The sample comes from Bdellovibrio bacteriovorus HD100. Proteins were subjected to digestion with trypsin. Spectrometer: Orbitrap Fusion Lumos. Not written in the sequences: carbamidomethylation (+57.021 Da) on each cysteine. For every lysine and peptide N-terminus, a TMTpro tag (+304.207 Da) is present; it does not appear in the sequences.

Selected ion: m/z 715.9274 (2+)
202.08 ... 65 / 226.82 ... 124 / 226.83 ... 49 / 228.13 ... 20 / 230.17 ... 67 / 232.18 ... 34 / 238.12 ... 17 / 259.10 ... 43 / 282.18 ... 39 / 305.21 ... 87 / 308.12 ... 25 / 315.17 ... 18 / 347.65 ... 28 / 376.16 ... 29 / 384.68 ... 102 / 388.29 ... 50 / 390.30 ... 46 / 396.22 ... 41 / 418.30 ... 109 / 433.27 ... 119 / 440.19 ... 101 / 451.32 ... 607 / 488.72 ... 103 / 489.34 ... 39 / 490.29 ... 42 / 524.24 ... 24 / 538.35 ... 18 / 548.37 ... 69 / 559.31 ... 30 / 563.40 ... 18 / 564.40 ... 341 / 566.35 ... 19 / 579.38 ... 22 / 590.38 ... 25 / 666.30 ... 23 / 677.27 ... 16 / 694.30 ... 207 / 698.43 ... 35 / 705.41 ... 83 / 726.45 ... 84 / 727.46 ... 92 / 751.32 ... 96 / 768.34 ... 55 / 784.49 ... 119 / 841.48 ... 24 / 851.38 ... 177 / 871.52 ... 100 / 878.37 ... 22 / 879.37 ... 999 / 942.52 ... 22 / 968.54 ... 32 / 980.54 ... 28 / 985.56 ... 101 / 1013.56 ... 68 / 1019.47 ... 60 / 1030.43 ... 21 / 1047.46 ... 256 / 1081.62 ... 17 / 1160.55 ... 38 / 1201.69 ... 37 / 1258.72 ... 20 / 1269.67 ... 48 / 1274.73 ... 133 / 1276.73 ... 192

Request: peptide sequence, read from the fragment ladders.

The precursor sits at m/z 715.9274 with charge 2+, so the neutral mass is 1429.840 Da.

y-ion ladder, read starting at the C-terminus, from H2O plus a proton (19.018):
y1 451.32: +432.30 = K(+304.21)
y2 579.38: +128.06 = Q
y3 726.45: +147.07 = F
y4 841.48: +115.03 = D
y5 942.52: +101.04 = T
y6 1013.56: +71.04 = A
Gap between the last y ion and the whole peptide (MH+): 417.29 = L/I with the terminal +304.21

Series: b; read from: N-terminus; start: a proton (1.007):
b1 418.30: +417.29 = L/I with the terminal +304.21
b2 489.34: +71.04 = A
b3 590.38: +101.04 = T
b4 705.41: +115.03 = D
b6 980.54: +275.13 = a mass that would fit F + Q
From the last b ion to the whole peptide (MH+, less water): 432.30 = K(+304.21)

It matches IATDFQK, which is 1429.843 Da by calculation. The masses do not tell L from I, so that choice is not read from the ladders.

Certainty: 99%
Fragment ions: y1 +K at 451.32 | y2 +Q at 579.38 | y3 +F at 726.45 | y4 +D at 841.48 | y5 +T at 942.52 | y6 +A at 1013.56 | b1 +I at 418.30 | b2 +A at 489.34 | b3 +T at 590.38 | b4 +D at 705.41 | b6 +FQ at 980.54 | a1 at 390.30 | whole tag at 305.21